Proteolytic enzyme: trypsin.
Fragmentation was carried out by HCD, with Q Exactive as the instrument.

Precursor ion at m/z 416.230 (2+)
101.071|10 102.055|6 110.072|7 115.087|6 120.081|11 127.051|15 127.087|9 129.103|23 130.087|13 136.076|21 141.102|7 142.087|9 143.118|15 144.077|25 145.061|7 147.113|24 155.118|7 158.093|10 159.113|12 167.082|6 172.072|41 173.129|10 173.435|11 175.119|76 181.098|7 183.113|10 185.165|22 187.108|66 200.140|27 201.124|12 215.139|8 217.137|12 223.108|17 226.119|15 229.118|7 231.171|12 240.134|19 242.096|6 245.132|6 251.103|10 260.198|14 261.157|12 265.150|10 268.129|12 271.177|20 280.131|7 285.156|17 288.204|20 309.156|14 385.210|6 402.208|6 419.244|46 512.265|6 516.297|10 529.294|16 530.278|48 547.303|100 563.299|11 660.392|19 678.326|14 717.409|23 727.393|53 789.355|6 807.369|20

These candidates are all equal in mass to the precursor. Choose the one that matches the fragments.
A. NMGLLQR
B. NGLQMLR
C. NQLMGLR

The peptide is NGLQMLR (B). Matched ions (b and y): 2 for A, 8 for B and 3 for C.

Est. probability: 0.99
Peak assignments: 101.071 imm(Q) | 144.077 a2+ | 158.093 y1-NH3+ | 172.072 b2+ | 175.119 y1+ | 268.129 b3-NH3+ | 271.177 y2-NH3+ | 285.156 b3+ | 288.204 y2+ | 419.244 y3+ | 529.294 y4-H2O+ | 530.278 y4-NH3+ | 547.303 y4+ | 660.392 y5+ | 717.409 y6+